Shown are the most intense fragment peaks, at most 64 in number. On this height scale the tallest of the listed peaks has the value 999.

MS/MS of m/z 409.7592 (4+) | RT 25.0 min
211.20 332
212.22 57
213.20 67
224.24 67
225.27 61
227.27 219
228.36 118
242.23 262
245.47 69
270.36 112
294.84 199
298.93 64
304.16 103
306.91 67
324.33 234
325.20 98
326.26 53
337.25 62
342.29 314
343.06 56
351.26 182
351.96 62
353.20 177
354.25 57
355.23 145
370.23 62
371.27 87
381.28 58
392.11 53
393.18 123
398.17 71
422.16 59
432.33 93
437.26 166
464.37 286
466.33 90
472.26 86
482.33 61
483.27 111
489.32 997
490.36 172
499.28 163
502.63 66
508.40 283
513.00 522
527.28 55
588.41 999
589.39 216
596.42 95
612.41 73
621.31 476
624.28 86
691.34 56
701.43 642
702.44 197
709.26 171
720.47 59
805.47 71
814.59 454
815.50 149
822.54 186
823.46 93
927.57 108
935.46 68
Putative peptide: IKLQEPLLLVGKER - very high, 99%
Mods: none | Formula: C75H134N20O20 | Theoretical neutral mass: 1635.0083 Da | Mass error: -0.4 ppm | Share of listed intensity explained: 65% | Bond coverage: 11 of 13 | Organism: Caenorhabditis elegans | Stretches of unproven order: L3-Q4, E13-R14
Marked peaks: 224.24: b2-H2O+; 242.23: b2+; 294.84: y5++; 304.16: y2+; 306.91: b5++; 337.25: b3-H2O+; 342.29: y9+++; 351.26: y6++; 355.23: b3+ or b6++; 432.33: y3+; 464.37: y8++; 466.33: b4-NH3+; 472.26: y4-NH3+; 483.27: b4+; 489.32: y4+; 490.36: y4+ 13C; 508.40: y13+++; 513.00: y9++; 588.41: y5+; 589.39: y5+ 13C; 612.41: b5+; 701.43: y6+; 702.44: y6+ 13C; 805.47: b7-NH3+; 814.59: y7+; 815.50: y7+ 13C; 822.54: b7+; 823.46: b7+ 13C; 927.57: y8+

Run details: The specimen is from Caenorhabditis elegans. Young adult worms homogenized in NP-40 lysis buffer, Benzonase-treated; insoluble pellet washed, amyloids recovered in water washes and salted out with 200 mM NaCl; trypsin and chymotrypsin digestion; Orbitrap Fusion Lumos LC-MS/MS. Sample conditions: strain: N2; genotype: wild type; material: whole worms; time: young adult; extract: amyloid enrichment (water-recovered, NaCl-precipitated insoluble fraction). The protein sample was treated with trypsin for digestion. MS/MS on Orbitrap Fusion Lumos, fragmentation by HCD. Expect fragment mass errors of up to 0.5 m/z.